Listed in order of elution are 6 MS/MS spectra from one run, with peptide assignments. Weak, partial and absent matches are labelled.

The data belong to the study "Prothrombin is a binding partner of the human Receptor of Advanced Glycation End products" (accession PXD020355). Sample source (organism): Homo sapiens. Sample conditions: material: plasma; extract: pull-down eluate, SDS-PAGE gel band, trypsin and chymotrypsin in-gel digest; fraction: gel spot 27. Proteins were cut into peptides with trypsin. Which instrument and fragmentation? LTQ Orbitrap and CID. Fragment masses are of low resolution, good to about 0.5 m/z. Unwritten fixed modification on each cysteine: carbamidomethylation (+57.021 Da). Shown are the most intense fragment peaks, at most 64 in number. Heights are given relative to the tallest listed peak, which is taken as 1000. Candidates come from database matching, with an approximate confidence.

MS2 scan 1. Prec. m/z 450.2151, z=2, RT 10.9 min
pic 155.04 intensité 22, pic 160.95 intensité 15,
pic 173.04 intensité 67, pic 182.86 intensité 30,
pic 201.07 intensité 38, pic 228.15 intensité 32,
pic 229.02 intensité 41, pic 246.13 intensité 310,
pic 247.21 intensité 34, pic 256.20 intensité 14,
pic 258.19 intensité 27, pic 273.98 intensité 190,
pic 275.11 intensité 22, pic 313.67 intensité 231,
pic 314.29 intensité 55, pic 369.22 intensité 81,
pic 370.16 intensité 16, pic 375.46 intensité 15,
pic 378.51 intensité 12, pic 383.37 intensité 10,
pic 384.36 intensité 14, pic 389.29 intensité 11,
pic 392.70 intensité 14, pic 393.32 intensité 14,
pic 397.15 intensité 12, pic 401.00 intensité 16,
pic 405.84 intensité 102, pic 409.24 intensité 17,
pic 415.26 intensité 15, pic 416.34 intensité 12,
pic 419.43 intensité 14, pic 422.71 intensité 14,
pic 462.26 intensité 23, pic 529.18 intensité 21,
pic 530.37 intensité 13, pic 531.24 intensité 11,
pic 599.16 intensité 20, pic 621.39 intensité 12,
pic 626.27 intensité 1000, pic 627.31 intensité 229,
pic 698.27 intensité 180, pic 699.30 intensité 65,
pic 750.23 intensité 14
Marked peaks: 369.22 (y3) | 529.18 (y4) | 626.27 (y5) | 313.67 (y5^2) | 273.98 (b2) | 246.13 (a2) | 370.16 (y3 isotope) | 627.31 (y5 isotope)
Matches:
  CLPCPPR (0.98)

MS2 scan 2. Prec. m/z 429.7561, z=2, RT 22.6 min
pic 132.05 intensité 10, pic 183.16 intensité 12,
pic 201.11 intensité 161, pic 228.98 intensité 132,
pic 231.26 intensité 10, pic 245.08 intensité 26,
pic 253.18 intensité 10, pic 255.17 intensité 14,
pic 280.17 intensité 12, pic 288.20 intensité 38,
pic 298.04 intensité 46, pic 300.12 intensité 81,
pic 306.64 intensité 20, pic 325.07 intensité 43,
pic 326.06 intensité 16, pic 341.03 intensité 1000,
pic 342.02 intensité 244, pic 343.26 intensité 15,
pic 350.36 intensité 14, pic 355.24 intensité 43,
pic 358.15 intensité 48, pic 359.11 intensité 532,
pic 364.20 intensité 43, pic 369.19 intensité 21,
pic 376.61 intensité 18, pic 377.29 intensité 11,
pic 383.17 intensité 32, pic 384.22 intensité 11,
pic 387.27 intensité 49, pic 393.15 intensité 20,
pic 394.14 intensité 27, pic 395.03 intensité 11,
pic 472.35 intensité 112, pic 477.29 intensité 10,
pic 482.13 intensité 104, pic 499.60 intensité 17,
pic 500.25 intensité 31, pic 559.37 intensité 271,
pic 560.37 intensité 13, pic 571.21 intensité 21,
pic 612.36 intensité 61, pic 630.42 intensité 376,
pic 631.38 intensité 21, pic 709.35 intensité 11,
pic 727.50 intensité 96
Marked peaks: 288.20 (y2) | 359.11 (y3) | 472.35 (y4) | 559.37 (y5) | 630.42 (y6) | 228.98 (b2) | 300.12 (b3) | 387.27 (b4) | 500.25 (b5) | 571.21 (b6) | 727.50 (b7) | 612.36 (y6-H2O) | 369.19 (b4-H2O) | 482.13 (b5-H2O) | 201.11 (a2) | 560.37 (y5 isotope) | 631.38 (y6 isotope)
Matches:
  DLASIARL (0.99)

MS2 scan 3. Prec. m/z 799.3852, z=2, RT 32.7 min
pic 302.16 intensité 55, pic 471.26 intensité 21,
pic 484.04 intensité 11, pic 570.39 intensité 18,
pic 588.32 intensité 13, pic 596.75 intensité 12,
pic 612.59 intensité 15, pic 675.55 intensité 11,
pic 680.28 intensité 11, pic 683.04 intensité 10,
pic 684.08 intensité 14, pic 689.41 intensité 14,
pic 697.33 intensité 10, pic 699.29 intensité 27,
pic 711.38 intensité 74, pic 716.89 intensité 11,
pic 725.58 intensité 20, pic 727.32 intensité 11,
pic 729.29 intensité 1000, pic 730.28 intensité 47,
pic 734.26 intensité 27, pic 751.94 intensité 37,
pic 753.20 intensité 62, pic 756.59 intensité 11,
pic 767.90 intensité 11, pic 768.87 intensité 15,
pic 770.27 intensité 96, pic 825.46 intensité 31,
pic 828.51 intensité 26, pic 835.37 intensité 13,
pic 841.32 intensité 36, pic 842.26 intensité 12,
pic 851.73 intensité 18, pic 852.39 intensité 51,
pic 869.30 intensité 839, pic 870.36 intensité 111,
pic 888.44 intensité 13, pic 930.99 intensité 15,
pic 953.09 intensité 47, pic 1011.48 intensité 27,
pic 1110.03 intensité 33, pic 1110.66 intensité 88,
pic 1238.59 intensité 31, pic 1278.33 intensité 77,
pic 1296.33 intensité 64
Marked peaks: nothing assigned
Matches: unassigned

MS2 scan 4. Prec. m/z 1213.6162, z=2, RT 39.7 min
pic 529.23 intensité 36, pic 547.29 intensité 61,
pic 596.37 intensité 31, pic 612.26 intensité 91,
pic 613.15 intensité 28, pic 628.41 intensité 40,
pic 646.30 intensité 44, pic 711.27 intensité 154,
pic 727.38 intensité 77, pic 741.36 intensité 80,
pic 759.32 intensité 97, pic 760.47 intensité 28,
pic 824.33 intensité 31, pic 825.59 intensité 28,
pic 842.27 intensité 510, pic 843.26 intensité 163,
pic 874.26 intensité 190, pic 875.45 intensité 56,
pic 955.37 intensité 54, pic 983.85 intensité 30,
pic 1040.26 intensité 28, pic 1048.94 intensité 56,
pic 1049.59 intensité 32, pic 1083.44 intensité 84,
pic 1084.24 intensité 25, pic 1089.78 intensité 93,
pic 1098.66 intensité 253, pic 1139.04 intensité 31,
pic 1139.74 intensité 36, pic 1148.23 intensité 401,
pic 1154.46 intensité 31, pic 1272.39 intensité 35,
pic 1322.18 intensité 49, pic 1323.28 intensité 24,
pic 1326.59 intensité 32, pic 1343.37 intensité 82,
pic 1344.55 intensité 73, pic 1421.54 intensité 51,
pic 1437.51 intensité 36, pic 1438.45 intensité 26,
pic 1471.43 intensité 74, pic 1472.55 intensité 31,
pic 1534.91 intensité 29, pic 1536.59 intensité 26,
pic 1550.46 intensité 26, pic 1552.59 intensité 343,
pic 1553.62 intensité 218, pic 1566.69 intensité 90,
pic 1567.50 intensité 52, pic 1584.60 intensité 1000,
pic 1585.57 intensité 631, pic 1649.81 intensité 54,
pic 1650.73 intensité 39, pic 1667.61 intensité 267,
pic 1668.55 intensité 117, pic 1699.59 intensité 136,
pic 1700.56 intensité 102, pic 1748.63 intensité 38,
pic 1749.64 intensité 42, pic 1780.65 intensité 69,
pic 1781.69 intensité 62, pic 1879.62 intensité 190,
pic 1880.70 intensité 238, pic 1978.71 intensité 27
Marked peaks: 727.38 (y6) | 842.27 (y7) | 955.37 (y8) | 1083.44 (y9) | 1154.46 (y10) | 1552.59 (y14) | 1667.61 (y15) | 1780.65 (y16) | 1879.62 (y17) | 1978.71 (y18) | 646.30 (b6) | 759.32 (b7) | 874.26 (b8) | 1272.39 (b12) | 1343.37 (b13) | 1471.43 (b14) | 1584.60 (b15) | 1699.59 (b16) | 612.26 (y5-H2O) | 824.33 (y7-H2O) | 1437.51 (y13-H2O) | 529.23 (b5-H2O) | 741.36 (b7-H2O) | 1566.69 (b15-H2O) | 760.47 (b7 isotope) | 843.26 (y7 isotope) | 875.45 (b8 isotope) | 1344.55 (b13 isotope) | 1472.55 (b14 isotope) | 1553.62 (y14 isotope) | 1585.57 (b15 isotope) | 1668.55 (y15 isotope) | 1700.56 (b16 isotope) | 1781.69 (y16 isotope) | 1880.70 (y17 isotope)
Matches:
  AFQTVVLDPEGDAQIDPNWVVL (0.99)

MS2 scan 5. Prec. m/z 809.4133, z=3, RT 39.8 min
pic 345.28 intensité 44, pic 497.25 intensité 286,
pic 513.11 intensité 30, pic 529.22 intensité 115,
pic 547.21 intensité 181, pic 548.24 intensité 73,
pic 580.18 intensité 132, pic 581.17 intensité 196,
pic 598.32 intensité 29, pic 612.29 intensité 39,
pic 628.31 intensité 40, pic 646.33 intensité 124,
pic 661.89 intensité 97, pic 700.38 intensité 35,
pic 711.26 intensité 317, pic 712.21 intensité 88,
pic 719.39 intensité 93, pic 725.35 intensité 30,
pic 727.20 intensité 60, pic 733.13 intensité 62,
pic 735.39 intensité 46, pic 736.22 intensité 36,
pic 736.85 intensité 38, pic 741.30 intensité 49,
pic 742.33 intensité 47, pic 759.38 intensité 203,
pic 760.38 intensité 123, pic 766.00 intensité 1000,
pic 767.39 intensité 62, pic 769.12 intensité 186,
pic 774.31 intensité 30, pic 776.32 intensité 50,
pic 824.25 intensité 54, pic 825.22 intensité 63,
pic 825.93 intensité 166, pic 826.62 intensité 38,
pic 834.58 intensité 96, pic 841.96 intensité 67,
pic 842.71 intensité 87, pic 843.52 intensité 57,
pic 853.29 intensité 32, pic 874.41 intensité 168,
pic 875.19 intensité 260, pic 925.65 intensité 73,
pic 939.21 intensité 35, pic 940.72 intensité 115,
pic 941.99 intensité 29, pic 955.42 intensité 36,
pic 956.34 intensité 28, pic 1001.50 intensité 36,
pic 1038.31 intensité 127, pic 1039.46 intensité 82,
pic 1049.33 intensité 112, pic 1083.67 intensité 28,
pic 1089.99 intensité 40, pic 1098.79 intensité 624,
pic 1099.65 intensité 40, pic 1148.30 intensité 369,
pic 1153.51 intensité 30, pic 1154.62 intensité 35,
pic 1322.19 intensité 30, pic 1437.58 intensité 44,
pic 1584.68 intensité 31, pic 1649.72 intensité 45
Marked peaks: 955.42 (y8) | 1083.67 (y9) | 1154.62 (y10) | 547.21 (b5) | 646.33 (b6) | 759.38 (b7) | 874.41 (b8) | 1584.68 (b15) | 1049.33 (b19^2) | 1098.79 (b20^2) | 1148.30 (b21^2) | 612.29 (y5-H2O) | 719.39 (y13-H2O^2) | 1649.72 (y15-H2O) | 529.22 (b5-H2O) | 741.30 (b7-H2O) | 548.24 (b5 isotope) | 760.38 (b7 isotope) | 956.34 (y8 isotope)
Matches:
  AFQTVVLDPEGDAQIDPNWVVL (0.90)

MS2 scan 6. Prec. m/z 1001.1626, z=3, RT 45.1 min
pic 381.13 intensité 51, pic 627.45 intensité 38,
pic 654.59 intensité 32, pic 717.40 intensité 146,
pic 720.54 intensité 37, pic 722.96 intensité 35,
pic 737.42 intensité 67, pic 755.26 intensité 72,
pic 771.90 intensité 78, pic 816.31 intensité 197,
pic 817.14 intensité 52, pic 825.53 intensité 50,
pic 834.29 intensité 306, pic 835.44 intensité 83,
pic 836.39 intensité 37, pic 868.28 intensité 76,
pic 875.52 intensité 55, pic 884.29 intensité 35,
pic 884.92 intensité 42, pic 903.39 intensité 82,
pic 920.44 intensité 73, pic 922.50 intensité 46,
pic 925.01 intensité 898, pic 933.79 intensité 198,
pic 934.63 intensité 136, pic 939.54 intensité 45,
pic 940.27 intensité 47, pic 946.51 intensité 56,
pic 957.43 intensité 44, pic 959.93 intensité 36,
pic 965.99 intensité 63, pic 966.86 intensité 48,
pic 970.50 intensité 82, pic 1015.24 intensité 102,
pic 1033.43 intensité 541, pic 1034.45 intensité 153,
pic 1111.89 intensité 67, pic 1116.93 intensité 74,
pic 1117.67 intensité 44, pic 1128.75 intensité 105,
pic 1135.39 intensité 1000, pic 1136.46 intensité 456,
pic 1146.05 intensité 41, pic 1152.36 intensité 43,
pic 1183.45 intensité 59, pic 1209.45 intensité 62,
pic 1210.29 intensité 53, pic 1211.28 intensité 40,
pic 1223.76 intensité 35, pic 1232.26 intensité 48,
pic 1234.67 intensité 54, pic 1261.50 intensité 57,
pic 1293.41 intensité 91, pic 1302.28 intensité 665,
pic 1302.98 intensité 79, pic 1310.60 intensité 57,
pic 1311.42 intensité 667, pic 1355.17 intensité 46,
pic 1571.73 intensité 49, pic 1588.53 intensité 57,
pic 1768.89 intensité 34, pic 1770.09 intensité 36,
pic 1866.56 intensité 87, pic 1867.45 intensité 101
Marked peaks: 381.13 (y3) | 1135.39 (y10) | 1234.67 (y11) | 920.44 (b8) | 1033.43 (b9) | 834.29 (b14^2) | 884.29 (b15^2) | 1866.56 (b16) | 933.79 (b16^2) | 1261.50 (b22^2) | 1311.42 (b23^2) | 903.39 (b8-NH3) | 1015.24 (b9-H2O) | 875.52 (b15-H2O^2) | 925.01 (b16-H2O^2) | 1302.28 (b23-H2O^2) | 1034.45 (b9 isotope) | 1136.46 (y10 isotope) | 1867.45 (b16 isotope)
Matches:
  YSQPEDSLIPFFEITVPESQLTVSQF (0.60)
  anything else (0.40)